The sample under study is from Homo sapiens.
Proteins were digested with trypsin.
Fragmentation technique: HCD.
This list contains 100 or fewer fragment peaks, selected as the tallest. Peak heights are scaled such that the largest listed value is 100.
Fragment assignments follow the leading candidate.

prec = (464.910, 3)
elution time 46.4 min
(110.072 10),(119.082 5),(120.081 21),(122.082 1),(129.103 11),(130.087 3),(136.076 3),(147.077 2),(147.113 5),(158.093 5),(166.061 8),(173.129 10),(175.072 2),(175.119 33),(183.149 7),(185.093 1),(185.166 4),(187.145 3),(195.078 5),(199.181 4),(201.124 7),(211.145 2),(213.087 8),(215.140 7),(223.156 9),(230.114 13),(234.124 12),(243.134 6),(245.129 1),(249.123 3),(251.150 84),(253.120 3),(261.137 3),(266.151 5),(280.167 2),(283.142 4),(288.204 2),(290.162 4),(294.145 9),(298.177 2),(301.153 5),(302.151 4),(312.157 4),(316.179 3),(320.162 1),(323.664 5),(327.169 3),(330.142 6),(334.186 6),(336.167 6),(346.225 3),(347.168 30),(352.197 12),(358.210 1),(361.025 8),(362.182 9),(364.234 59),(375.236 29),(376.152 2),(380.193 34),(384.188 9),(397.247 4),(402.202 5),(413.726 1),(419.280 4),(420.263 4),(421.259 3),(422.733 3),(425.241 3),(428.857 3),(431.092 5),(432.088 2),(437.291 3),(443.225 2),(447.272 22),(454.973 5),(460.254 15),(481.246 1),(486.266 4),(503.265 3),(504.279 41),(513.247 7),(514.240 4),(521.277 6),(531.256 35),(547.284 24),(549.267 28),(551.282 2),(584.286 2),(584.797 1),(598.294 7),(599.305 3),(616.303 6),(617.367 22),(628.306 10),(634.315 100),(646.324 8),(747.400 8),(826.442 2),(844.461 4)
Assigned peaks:
y1: 175.119
y3: 347.168
y4: 460.254
y5: 547.284
y6: 634.315
y7: 747.400
y8: 844.461
y8 2+: 422.733
b2: 230.114
b3: 301.153
b4: 402.202
b5: 549.267
b6: 646.324
y1-NH3: 158.093
y3-NH3: 330.142
y4-NH3: 443.225
y6-H2O: 616.303
y8-H2O: 826.442
y8-H2O 2+: 413.726
b2-NH3: 213.087
b3-H2O: 283.142
b4-H2O: 384.188
b5-H2O: 531.256
b6-H2O: 628.306
internal PIS-H2O: 280.167
internal PIS: 298.177
internal ATF-H2O: 302.151
internal ATF: 320.162
internal FPI: 358.210
immonium F: 120.081
Sequences that fit:
1. TQATFPISSLGDR (0.99)
Formula: C60H97N17O21
Theoretical neutral mass: 1391.7045 Da
Share of listed intensity explained: 40%
Cleavages seen: 10 of 12
Precursor neutral mass: 1391.708 Da
Residues whose order the peaks leave open: T1-Q2, G11-D12